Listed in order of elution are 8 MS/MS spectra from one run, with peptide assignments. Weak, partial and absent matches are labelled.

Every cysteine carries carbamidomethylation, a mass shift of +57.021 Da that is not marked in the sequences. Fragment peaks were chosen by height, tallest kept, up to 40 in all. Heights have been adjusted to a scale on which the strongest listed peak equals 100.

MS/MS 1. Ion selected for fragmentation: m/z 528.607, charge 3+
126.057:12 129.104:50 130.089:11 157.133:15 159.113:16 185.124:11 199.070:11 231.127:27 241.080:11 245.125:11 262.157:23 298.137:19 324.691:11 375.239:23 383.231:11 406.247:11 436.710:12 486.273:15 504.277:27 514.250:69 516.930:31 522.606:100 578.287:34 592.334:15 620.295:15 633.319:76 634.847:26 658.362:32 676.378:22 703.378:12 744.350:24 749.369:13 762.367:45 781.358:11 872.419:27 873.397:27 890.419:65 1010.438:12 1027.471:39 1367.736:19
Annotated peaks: 375.239: y3 | 504.277: y4 | 633.319: y5 | 762.367: y6 | 890.419: y7 | 1027.471: y8 | 514.250: y8(2+) | 578.287: y9(2+) | 1367.736: y11 | 245.125: y2-NH3 | 486.273: y4-H2O | 744.350: y6-H2O | 872.419: y7-H2O | 873.397: y7-NH3 | 436.710: y7-H2O(2+) | 1010.438: y8-NH3 | 199.070: b2-H2O | 298.137: b3-H2O | 676.378: b6-H2O | 522.606: parent-H2O(3+)
Assignment: ESVIKHQEEEISR
Confidence in the match: very strong, 99%
Other possibilities: none close

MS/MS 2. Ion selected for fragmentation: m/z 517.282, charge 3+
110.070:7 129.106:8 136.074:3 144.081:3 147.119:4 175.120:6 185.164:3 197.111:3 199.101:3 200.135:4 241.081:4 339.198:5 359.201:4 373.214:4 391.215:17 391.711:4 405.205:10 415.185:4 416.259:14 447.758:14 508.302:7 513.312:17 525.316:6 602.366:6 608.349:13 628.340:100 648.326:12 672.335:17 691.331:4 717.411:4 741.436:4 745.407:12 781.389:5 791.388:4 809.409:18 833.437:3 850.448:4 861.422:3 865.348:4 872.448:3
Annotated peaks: 175.120: y1 | 416.259: y3 | 628.340: y5 | 741.436: y6 | 525.316: b5 | 809.409: b7 | 405.205: b7(2+) | 608.349: b6-CH4SO | 745.407: b7-CH4SO | 791.388: b7-H2O | 110.070: Imm-H
Assignment: GRPITM(+15.99)HIPDQLR
Confidence in the match: strong, 90%
Other possibilities: none close

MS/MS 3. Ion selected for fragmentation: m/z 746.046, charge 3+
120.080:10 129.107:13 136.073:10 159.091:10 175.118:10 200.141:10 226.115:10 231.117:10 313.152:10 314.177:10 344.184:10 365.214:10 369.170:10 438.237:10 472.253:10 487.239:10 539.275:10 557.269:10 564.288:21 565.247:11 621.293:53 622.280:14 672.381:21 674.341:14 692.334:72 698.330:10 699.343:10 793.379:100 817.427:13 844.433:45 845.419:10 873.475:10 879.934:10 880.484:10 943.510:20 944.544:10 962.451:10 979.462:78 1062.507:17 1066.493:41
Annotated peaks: 175.118: y1 | 621.293: y6 | 692.334: y7 | 793.379: y8 | 979.462: y9 | 1066.493: y10 | 844.433: b8 | 943.510: b9 | 472.253: b9(2+) | 962.451: y9-NH3 | 344.184: int(LET) | 159.091: Imm-W
Assignment: VSDKLETAVNLSWTAGSNSTR
Confidence in the match: strong, 90%
Other possibilities: none close

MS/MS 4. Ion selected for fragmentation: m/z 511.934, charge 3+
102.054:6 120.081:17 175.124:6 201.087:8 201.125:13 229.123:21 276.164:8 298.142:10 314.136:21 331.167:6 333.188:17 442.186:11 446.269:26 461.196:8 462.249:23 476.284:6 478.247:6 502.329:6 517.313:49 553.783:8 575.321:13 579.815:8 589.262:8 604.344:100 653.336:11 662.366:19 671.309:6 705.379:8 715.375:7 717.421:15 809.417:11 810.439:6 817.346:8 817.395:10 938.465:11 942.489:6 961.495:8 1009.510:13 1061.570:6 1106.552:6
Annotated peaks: 333.188: y3 | 446.269: y4 | 517.313: y5 | 604.344: y6 | 717.421: y7 | 1061.570: y10 | 579.815: y11(2+) | 653.336: y12(2+) | 229.123: b2 | 942.489: y9-H2O | 671.309: b6-H2O | 201.125: a2 | 314.136: int(PTD) | 102.054: Imm-E | 120.081: Imm-F
Assignment: VEFPTDQLSALTGR
Confidence in the match: very strong, 99%
Other possibilities: none close

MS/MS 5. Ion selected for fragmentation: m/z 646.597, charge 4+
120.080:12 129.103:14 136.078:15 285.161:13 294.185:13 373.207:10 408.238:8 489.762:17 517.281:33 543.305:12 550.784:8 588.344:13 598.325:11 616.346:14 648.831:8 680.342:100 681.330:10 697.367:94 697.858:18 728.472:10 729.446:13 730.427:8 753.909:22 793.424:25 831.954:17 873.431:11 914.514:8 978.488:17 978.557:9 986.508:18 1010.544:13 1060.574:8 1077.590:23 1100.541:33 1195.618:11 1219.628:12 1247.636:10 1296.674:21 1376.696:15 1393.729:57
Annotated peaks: 294.185: y2 | 1010.544: y8 | 1195.618: y10 | 598.325: y10(2+) | 1296.674: y11 | 648.831: y11(2+) | 1393.729: y12 | 697.367: y12(2+) | 753.909: y13(2+) | 831.954: y15(2+) | 517.281: b5 | 680.342: b6 | 793.424: b7 | 489.762: b9(2+) | 1077.590: b10 | 129.103: y1-H2O | 1376.696: y12-NH3 | 1219.628: y22-NH3(2+) | 616.346: b6-CH4SO | 914.514: b9-CH4SO | 120.080: Imm-F | 136.078: Imm-Y
Assignment: KGM(+15.99)ALYIQGVIPTNAGRFEINFK
Confidence in the match: very strong, 99%
Other possibilities: none close

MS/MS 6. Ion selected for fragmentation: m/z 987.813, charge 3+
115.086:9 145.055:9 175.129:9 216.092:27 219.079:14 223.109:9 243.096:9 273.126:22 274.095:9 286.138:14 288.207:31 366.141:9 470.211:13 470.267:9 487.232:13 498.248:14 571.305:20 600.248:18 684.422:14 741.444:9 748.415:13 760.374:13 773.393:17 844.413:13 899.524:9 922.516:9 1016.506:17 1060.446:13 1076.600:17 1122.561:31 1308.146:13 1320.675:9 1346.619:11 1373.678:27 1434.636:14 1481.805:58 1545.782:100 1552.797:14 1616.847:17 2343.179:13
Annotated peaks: 288.207: y2 | 748.415: y6 | 1076.600: y9 | 1320.675: y11 | 1545.782: y13 | 773.393: y13(2+) | 1616.847: y14 | 1122.561: y20(2+) | 2343.179: y21 | 1308.146: y24(2+) | 1373.678: y25(2+) | 470.267: y4-H2O | 899.524: y8-CH4SO | 219.079: int(MS) | 286.138: int(VDA)
Assignment: SQMSGQVNVEVDAAPQEDLSKIM(+15.99)AEIR
Confidence in the match: strong, 90%
Other possibilities: none close

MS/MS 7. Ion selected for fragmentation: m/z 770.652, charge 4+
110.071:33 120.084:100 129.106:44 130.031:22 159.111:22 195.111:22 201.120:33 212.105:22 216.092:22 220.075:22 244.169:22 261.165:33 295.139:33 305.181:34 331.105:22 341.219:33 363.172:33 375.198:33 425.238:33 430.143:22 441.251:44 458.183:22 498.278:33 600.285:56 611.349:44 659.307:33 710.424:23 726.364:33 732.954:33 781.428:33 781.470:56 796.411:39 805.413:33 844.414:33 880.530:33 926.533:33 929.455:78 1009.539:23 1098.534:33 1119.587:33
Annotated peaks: 441.251: y3 | 498.278: y4 | 611.349: y5 | 710.424: y6 | 781.470: y7 | 880.530: y8 | 929.455: b10 | 796.411: b9-H2O | 341.219: int(AVIG)
Assignment: TGPAATTLTDVTQAESLIADNEVAVIGFFK
Confidence in the match: weak, 60%
Other possibilities: none close

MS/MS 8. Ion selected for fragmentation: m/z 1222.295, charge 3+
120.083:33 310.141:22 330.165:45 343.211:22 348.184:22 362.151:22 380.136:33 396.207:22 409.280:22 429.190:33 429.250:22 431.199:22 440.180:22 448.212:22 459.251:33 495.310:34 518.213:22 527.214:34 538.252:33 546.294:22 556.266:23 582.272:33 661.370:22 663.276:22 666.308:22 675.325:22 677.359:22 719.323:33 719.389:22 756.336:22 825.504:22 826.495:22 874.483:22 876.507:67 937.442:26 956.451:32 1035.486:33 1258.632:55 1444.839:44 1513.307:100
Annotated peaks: 876.507: y7 | 1444.839: y12 | 1513.307: y27(2+) | 330.165: b3 | 429.250: int(FPIA) | 440.180: int(EYF) | 527.214: int(SEYF) | 120.083: Imm-F
Assignment: LSEYFPIAEVGQLQEDSSNILNILDKAFQNIR
Confidence in the match: weak, 60%
Other possibilities: none close

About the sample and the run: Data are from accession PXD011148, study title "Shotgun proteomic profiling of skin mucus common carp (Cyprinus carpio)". Source species: Cyprinus carpio. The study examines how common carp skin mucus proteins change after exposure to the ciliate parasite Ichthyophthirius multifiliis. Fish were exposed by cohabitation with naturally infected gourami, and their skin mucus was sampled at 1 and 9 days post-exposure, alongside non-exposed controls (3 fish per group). Protease used: trypsin. Data acquired on TripleTOF 5600.